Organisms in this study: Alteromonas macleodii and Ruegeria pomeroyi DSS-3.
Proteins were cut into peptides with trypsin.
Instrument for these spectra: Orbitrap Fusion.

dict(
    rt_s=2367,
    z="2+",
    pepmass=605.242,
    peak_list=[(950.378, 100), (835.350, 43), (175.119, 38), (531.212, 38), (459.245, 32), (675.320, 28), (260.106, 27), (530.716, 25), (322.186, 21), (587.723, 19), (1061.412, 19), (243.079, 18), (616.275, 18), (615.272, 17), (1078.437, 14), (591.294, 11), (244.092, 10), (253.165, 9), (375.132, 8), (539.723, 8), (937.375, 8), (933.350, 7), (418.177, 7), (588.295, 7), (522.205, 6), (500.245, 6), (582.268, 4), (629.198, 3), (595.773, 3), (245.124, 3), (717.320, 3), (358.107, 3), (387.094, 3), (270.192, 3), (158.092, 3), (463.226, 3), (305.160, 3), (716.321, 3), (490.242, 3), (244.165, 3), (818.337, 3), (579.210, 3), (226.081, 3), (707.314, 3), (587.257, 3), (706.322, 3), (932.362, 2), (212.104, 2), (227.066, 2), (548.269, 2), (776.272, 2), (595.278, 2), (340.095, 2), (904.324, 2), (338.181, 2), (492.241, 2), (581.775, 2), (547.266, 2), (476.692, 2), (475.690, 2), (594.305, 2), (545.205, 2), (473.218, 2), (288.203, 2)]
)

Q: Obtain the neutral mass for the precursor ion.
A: 1208.469 Da [(m/z − 1.00728) × 2].

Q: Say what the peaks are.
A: y1 +R 175.119 | y2 +F 322.186 | y3 +H 459.245 | y4 +E 588.295 | y5 +S 675.320 | y6 +C(cam) 835.350 | y6^2+ 418.177 | y7 +D 950.378 | y7^2+ 475.690 | y8 +Q 1078.437 | y8^2+ 539.723 | b2 +MQ 260.106 | b3 +D 375.132 | y1-NH3 158.092 | y2-NH3 305.160 | y7-H2O 932.362 | y7-NH3 933.350 | y8-NH3 1061.412 | y8-H2O^2+ 530.716 | y8-NH3^2+ 531.212 | b2-NH3 243.079 | b3-NH3 358.107 | QD internal 244.092

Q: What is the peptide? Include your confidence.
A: MQDC(cam)SEHFR (confident)

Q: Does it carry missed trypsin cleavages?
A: None were missed.

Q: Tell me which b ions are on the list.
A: b2 and b3.